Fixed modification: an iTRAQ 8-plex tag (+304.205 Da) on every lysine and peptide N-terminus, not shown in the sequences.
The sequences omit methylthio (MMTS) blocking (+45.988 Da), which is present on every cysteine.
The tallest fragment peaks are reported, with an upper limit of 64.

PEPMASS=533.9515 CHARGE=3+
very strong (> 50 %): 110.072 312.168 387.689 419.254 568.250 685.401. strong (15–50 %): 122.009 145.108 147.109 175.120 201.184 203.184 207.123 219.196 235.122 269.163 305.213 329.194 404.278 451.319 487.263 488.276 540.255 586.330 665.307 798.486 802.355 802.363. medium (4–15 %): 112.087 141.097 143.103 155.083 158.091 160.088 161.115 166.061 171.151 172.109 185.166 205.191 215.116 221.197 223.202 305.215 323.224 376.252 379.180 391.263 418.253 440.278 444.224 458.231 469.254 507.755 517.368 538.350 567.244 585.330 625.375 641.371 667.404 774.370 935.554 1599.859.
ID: NCPHIVVGTPGR - near certain, 99%
Modified residues: only the fixed ones | Share of listed intensity explained: 56% | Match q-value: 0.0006 | Protein: Spliceosome RNA helicase DDX39B (DDX39B, Q13838) | Protein positions: 164-175 | Organism: Homo sapiens | Order not shown by the fragments: G8-T9, P10-G11
Fragment assignments: 110.072 (imm(H)) | 112.087 (imm(R-NH3)) | 155.083 (int(PG)) | 158.091 (y1-NH3) | 175.120 (y1) | 215.116 (y2-NH3) | 305.213 (whole tag) | 312.168 (y3-NH3) | 329.194 (y3) | 391.263 (a1) | 419.254 (b1) | 458.231 (b5++) | 469.254 (y5-H2O) | 487.263 (y5) | 507.755 (b6++) | 540.255 (a2) | 568.250 (b2) | 586.330 (y6) | 665.307 (b3) | 685.401 (y7) | 774.370 (a4) | 798.486 (y8) | 802.363 (b4) | 935.554 (y9)

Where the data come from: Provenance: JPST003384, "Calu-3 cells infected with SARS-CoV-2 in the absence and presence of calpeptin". Sample origin: Homo sapiens. The sample: strain: Calu-3; material: cells. Digestion: trypsin. The measurements were made on TripleTOF 5600.